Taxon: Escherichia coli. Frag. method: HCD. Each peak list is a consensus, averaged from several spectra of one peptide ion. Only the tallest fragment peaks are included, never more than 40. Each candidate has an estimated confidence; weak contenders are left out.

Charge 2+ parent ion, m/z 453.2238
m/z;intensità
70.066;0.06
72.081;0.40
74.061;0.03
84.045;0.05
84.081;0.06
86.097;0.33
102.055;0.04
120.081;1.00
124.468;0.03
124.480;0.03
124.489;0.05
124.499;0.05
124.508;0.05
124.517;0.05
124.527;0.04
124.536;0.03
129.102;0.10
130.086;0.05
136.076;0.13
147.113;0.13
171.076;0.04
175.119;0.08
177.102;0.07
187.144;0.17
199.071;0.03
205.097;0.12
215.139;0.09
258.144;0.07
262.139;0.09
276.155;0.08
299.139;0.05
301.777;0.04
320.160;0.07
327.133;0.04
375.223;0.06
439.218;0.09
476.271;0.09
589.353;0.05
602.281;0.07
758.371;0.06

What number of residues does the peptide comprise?
7 residues in total.

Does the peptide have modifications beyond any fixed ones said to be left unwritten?
Negative.

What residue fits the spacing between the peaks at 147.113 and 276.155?
Gap 129.042: glutamate (E), residue mass 129.043.

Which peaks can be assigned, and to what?
147.113 = y1 +K | 276.155 = y2 +E | 439.218 = y3 +Y | 602.281 = y4 +Y | 758.371 = y6 +GV | 205.097 = b2 +FG | 129.102 = y1-H2O | 130.086 = y1-NH3 | 258.144 = y2-H2O | 177.102 = a2 | 299.139 = int(YY-CO) | 320.160 = int(GVY) | 327.133 = int(YY) | 72.081 = immonium V | 84.045 = immonium E-H2O | 84.081 = immonium K-NH3 | 102.055 = immonium E | 120.081 = immonium F | 136.076 = immonium Y

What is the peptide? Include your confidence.
FGVYYEK, 99%

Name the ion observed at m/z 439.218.
m/z 439.218 is identified as y3, representing the last 3 residues (YEK), charge 1+.

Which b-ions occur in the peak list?
b2.

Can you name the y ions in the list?
y1, y2, y3, y4 and y6.